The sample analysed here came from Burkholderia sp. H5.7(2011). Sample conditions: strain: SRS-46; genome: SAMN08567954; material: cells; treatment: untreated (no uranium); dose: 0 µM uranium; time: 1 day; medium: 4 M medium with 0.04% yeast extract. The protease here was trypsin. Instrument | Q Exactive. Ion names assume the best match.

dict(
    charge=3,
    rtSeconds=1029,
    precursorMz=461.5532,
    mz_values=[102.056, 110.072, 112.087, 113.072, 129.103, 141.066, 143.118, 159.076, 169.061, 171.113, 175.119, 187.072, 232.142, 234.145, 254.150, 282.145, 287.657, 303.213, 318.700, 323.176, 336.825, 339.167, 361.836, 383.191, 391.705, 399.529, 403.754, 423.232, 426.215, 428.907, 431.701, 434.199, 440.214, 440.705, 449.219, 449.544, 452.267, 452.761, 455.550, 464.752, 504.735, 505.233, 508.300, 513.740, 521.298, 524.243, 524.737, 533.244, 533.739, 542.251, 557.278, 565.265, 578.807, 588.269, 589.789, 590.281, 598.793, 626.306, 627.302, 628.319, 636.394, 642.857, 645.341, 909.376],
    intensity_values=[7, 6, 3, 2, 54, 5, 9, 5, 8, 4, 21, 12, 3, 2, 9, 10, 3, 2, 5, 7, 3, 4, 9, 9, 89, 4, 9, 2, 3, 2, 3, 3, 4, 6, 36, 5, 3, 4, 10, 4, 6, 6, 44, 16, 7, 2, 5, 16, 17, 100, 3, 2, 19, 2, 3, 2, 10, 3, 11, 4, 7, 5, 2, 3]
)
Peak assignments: y(1) at 175.12; y(4)^2 at 287.66; y(5) at 645.34; y(5)^2 at 323.18; y(6)^2 at 391.71; y(7)^2 at 449.22; y(8)^2 at 513.74; y(9)^2 at 542.25; y(9)^3 at 361.84; y(10)^2 at 598.79; y(10)^3 at 399.53; y(11)^2 at 627.30; b(2) at 187.07; y(4)-17 at 557.28; y(5)-17 at 628.32; y(6)-17^2 at 383.19; y(7)-18^2 at 440.21; y(7)-17^2 at 440.71; y(8)-18^2 at 504.74; y(9)-18^2 at 533.24; y(9)-17^2 at 533.74; y(10)-18^2 at 589.79; y(10)-17^2 at 590.28; b(2)-18 at 169.06; b(3)-18 at 282.15; b(4)-18 at 339.17; a(1) at 102.06; a(2) at 159.08; prec-18^3 at 455.55; internal GL-28 at 143.12; internal GL at 171.11; immonium H at 110.07; immonium R-17 at 112.09; y(8)-18^2 13C at 505.23
Candidate: EGLGEDHANRER, 50%; EGIGEDHANRER, 50%
I/L variants: identical fragment masses.
Precursor neutral mass: 1381.638 Da